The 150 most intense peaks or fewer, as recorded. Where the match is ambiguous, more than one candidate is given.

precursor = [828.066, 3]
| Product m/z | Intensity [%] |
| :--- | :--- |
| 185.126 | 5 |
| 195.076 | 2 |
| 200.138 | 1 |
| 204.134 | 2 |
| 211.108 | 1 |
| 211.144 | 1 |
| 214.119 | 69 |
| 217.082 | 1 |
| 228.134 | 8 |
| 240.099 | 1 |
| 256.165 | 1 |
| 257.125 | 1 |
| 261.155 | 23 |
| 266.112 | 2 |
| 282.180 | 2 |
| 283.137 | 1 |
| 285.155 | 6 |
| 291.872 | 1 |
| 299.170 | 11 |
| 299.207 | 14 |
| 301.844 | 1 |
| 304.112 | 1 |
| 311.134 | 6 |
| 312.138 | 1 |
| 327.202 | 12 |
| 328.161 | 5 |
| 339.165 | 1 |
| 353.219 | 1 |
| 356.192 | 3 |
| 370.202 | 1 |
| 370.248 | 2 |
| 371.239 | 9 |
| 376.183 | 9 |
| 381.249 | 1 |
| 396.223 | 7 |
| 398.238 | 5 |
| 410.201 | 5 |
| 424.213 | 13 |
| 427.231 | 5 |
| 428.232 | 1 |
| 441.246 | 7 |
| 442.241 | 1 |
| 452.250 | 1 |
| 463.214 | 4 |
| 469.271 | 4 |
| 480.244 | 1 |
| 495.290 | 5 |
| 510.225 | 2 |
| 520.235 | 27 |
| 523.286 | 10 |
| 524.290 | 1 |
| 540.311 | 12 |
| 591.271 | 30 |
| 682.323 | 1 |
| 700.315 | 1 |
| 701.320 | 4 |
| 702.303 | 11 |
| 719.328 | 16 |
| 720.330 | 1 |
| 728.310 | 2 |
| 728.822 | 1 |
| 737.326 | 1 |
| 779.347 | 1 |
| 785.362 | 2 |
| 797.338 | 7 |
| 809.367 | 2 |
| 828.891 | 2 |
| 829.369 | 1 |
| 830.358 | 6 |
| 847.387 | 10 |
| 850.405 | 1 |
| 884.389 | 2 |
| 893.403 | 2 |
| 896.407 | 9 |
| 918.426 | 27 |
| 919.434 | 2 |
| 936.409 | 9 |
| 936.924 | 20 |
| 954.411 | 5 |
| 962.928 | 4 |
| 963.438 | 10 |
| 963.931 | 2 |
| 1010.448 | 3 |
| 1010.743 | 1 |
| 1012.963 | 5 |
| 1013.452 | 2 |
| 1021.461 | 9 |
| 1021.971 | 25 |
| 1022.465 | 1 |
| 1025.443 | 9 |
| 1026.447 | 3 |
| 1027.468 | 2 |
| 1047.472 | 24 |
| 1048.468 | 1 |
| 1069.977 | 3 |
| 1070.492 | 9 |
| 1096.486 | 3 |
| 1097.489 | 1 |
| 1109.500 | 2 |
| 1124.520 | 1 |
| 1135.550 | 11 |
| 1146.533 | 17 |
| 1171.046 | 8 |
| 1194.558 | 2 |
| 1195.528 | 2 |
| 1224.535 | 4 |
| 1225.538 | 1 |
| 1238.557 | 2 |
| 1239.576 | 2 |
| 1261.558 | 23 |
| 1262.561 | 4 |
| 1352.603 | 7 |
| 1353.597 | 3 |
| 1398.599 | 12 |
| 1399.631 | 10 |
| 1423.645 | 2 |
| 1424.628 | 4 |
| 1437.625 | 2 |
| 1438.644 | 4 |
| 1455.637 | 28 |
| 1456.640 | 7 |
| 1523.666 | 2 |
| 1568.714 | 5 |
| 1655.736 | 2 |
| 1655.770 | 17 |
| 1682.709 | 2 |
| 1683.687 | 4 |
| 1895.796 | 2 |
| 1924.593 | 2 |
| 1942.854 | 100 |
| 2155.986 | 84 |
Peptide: AAALNVASESLGHDVEAQQAGSDGGK - very high, 99%
Modifications: none
Molecular formula: C101H164N32O41
Monoisotopic mass: 2481.1732 Da
Matched intensity: 72%
Bond coverage: 21 of 25
Organism: Sordaria macrospora
Observed mass: 2481.176 Da
Order not shown by the fragments: S8-E9, G25-K26
Peaks accounted for: 200.138: int. LN-28 | 204.134: y2 | 214.119: b3 | 217.082: int. SE | 228.134: int. LN | 256.165: int. AAL | 257.125: int. QQ | 261.155: y3 | 285.155: int. NVA | 299.170: int. ALN | 299.207: a4 | 304.112: int. SES | 327.202: b4 | 328.161: int. AQQ | 376.183: y4 | 398.238: int. ALNV | 424.213: b5-17 | 441.246: b5 | 463.214: y5 | 520.235: y6 | 523.286: b6-17 | 524.290: b6-17 isotope | 540.311: b6 | 591.271: y7 | 701.320: y8-18 | 702.303: y8-17 | 719.328: y8 | 720.330: y8 isotope | 830.358: y9-17 | 847.387: y9 | 884.389: y18-17^2+ | 918.426: y10 | 919.434: y10 isotope | 936.409: y19^2+ | 962.928: y20-18^2+ | 963.438: y20-17^2+ | 963.931: y20-17^2+ isotope | 1012.963: y21-17^2+ | 1021.461: y21^2+ | 1047.472: y11 | 1048.468: y11 isotope | 1069.977: y22-17^2+ | 1146.533: y12 | 1261.558: y13 | 1262.561: y13 isotope | 1398.599: y14 | 1437.625: y15-18 | 1455.637: y15 | 1456.640: y15 isotope | 1568.714: y16 | 1655.770: y17 | 1942.854: y20 | 2155.986: y22

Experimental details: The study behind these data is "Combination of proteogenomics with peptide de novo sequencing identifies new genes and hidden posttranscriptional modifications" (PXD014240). The sample comes from Sordaria macrospora. Experimental condition: strain: R19027 (wild type); genotype: wild type; genome: PRJNA391581; material: mycelium; time: 7 days; medium: BMM liquid medium; method: trypsin digestion, pH 8. The protease here was trypsin.